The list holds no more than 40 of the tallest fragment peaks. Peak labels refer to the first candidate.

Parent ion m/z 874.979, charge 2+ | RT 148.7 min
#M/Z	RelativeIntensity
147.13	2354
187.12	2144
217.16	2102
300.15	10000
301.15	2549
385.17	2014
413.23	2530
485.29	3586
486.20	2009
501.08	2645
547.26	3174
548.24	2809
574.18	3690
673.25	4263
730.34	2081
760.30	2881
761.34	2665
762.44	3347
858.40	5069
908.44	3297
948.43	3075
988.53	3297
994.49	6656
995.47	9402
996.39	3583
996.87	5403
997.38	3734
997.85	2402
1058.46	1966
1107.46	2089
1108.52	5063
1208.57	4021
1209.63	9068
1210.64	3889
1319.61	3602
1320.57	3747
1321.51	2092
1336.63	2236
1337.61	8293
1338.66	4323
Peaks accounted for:
- y1+, 147.13
- b2+, 187.12
- b3+, 300.15
- a4+, 385.17
- b4+, 413.23
- y5+, 547.26
- y7+, 760.30
- y9+, 994.49
- y10+, 1107.46
- y11+, 1208.57
- y12+, 1336.63
What it could be: {"ADLIQTLSFNVGELTK": 0.99}
Molecular formula: C78H129N19O26; Share of listed intensity explained: 26%; Protein: LEK1 (Cenpf, Q155P7); Residues: 2013-2028; Protein's organism: Mus musculus; Observed mass: 1747.943 Da; Residues whose order the peaks leave open: A1-D2, S8-F9, N10-V11, G12-T15

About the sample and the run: Sample source (organism): Mus musculus. Peptides were generated by digestion with trypsin. Fragmentation by HCD; spectra measured on Orbitrap Fusion Lumos. Fragments were measured at unit resolution, so match them within 0.5 m/z.